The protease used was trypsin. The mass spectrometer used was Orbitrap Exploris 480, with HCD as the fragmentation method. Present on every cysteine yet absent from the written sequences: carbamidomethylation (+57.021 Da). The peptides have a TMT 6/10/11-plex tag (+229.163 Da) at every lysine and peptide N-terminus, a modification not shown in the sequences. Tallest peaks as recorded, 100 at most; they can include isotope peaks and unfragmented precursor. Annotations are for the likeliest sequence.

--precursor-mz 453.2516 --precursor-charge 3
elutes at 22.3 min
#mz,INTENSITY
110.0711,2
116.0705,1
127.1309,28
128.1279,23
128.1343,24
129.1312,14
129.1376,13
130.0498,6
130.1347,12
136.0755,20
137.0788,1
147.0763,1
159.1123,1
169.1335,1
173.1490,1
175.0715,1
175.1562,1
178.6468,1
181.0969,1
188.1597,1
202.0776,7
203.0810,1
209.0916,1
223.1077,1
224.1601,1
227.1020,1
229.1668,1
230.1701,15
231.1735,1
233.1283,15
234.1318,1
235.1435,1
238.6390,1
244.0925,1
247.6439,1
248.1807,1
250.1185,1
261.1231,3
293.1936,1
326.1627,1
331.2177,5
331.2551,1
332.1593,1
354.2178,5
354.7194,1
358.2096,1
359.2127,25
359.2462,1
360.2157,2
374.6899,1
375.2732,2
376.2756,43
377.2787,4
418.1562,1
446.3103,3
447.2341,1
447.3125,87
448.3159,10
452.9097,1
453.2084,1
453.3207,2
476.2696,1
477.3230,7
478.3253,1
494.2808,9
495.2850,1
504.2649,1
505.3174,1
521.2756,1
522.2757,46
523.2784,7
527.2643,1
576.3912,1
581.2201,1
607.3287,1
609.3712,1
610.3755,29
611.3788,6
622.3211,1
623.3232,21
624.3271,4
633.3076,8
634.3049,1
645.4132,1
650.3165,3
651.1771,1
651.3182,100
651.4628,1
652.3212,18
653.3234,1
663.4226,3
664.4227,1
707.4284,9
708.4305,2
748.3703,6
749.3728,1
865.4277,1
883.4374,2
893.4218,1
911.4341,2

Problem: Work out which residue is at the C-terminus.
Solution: K, that is, lysine.

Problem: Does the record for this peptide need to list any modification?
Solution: Nope.

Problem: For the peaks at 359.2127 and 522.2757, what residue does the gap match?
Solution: Taking the difference yields 163.0630, in agreement with tyrosine (Y), residue mass 163.0633.

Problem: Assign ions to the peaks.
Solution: 376.2756 -> y_1 +K, 447.3125 -> y_2 +A, 224.1601 -> y_2²⁺, 610.3755 -> y_3 +Y, 707.4284 -> y_4 +P, 354.2178 -> y_4²⁺, 359.2127 -> b_1 +E, 522.2757 -> b_2 +Y, 651.3182 -> b_3 +E, 748.3703 -> b_4 +P, 911.4341 -> b_5 +Y, 359.2462 -> y_1-NH3, 504.2649 -> b_2-H2O, 633.3076 -> b_3-H2O, 893.4218 -> b_5-H2O, 331.2177 -> a_1, 494.2808 -> a_2, 623.3232 -> a_3, 883.4374 -> a_5, 209.0916 -> int EP-H2O, 227.1020 -> int EP, 233.1283 -> int PY-CO, 261.1231 -> int PY, 332.1593 -> int PYA, 136.0755 -> Y immonium, 230.1701 -> whole tag, 127.1309 -> reporter, 128.1279 -> reporter, 128.1343 -> reporter, 129.1312 -> reporter, 129.1376 -> reporter, 130.1347 -> reporter, 137.0788 -> Y immonium 13C, 231.1735 -> whole tag 13C, 234.1318 -> int PY-CO 13C, 354.7194 -> y_4²⁺ 13C, 360.2157 -> b_1 13C, 377.2787 -> y_1 13C, 448.3159 -> y_2 13C, 495.2850 -> a_2 13C, 523.2784 -> b_2 13C, 611.3788 -> y_3 13C, 624.3271 -> a_3 13C, 634.3049 -> b_3-H2O 13C, 652.3212 -> b_3 13C, 653.3234 -> b_3 13C2, 708.4305 -> y_4 13C, 749.3728 -> b_4 13C

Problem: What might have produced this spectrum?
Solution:
  EYEPYAK - firm, 99%